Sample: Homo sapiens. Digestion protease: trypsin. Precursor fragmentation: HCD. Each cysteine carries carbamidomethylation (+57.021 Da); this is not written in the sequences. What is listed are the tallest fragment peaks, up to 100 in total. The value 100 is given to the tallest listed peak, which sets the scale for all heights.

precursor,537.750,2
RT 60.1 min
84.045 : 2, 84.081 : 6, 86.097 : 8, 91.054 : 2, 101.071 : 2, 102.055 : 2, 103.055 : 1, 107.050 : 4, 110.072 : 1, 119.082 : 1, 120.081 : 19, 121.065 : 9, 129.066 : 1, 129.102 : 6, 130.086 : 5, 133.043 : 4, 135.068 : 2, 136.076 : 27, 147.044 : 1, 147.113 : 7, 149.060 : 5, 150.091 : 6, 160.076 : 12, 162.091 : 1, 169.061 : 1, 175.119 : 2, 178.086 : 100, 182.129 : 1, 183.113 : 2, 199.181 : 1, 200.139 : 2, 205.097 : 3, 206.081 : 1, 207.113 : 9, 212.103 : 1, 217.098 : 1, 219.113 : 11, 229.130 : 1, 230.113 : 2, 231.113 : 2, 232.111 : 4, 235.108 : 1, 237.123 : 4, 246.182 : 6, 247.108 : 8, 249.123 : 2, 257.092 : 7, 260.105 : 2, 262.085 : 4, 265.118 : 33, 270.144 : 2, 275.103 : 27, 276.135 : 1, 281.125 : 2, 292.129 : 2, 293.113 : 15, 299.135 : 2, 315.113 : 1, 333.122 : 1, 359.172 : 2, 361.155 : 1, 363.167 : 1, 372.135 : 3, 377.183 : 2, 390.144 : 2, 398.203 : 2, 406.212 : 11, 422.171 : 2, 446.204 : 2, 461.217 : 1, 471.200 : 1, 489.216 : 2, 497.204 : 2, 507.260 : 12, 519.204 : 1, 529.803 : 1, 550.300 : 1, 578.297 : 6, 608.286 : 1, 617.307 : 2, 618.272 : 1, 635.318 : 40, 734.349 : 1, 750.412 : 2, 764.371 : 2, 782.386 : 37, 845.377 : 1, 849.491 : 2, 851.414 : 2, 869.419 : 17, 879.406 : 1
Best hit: (ac)-YSFGATCVK [99%]
Formula: C48H71N11O15S
Theoretical neutral mass: 1073.4852 Da
Explained intensity: 76%
From protein: Epidermal growth factor receptor (EGFR, P00533)
Protein positions: 285-293
Organism: Homo sapiens
Residues whose order the peaks leave open: none
Assigned peaks: 84.081 [immonium K-NH3], 101.071 [GA-CO internal], 120.081 [immonium F], 129.066 [GA internal], 129.102 [y1-H2O], 130.086 [y1-NH3], 133.043 [immonium C(cam)], 136.076 [immonium Y], 147.113 [y1], 178.086 [a1], 205.097 [FG internal], 206.081 [b1], 207.113 [SF-CO internal], 212.103 [GAT-H2O internal], 217.098 [SF-H2O internal], 230.113 [GAT internal], 232.111 [CV-CO internal], 235.108 [SF internal], 246.182 [y2], 260.105 [CV internal], 262.085 [TC internal], 265.118 [a2], 275.103 [b2-H2O], 276.135 [FGA internal], 292.129 [SFG internal], 293.113 [b2], 315.113 [ATC-H2O internal], 333.122 [ATC internal], 361.155 [TCV internal], 363.167 [SFGA internal], 377.183 [FGAT internal], 390.144 [GATC internal], 406.212 [y3], 422.171 [b3-H2O], 497.204 [b4], 507.260 [y4], 578.297 [y5], 617.307 [y6-H2O], 635.318 [y6], 764.371 [y7-H2O], 782.386 [y7], 851.414 [y8-H2O], 869.419 [y8]